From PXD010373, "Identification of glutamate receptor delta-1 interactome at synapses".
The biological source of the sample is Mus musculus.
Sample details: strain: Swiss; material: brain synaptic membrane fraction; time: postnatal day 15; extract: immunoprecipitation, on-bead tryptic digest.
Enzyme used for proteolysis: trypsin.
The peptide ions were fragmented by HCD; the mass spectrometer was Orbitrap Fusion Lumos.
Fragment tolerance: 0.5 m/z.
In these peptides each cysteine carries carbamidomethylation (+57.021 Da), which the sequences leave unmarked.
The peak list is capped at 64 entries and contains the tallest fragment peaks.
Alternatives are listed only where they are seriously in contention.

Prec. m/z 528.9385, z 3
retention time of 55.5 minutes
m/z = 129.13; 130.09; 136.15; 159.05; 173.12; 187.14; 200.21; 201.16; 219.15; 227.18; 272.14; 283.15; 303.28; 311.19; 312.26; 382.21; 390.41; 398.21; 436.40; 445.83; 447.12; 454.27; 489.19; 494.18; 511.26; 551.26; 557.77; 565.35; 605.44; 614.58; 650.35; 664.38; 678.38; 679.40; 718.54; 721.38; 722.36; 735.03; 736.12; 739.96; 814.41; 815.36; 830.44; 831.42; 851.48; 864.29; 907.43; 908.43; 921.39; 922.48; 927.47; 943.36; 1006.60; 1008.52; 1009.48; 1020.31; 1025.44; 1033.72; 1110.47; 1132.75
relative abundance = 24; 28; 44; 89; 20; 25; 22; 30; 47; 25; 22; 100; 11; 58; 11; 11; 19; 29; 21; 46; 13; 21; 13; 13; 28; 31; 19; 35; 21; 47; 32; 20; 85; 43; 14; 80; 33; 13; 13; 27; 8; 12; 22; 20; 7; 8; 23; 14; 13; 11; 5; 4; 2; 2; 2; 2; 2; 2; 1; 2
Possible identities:
1) SRFSSLWGLDTTSK - very likely
Chemical formula: C70H109N19O23
Theoretical neutral mass: 1583.7944 Da
Precursor mass error: -0.4 ppm
Cleavages seen: 5 of 13
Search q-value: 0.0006
Source protein: Rho guanine nucleotide exchange factor TIAM1 (Tiam1, Q60610)
Protein positions: 691-704
Order not shown by the fragments: S1-S5, D10-K14
Fragment assignments:
m/z 551.26: y5
m/z 664.38: y6
m/z 721.38: y7
m/z 907.43: y8
m/z 454.27: y8++
m/z 511.26: y9++
m/z 565.35: b5
m/z 283.15: b5++
m/z 678.38: b6
m/z 921.39: b8
m/z 129.13: y1-H2O
m/z 130.09: y1-NH3
m/z 227.18: b2-NH3
m/z 650.35: a6
m/z 159.05: imm W
m/z 679.40: b6 13C
m/z 722.36: y7 13C
m/z 908.43: y8 13C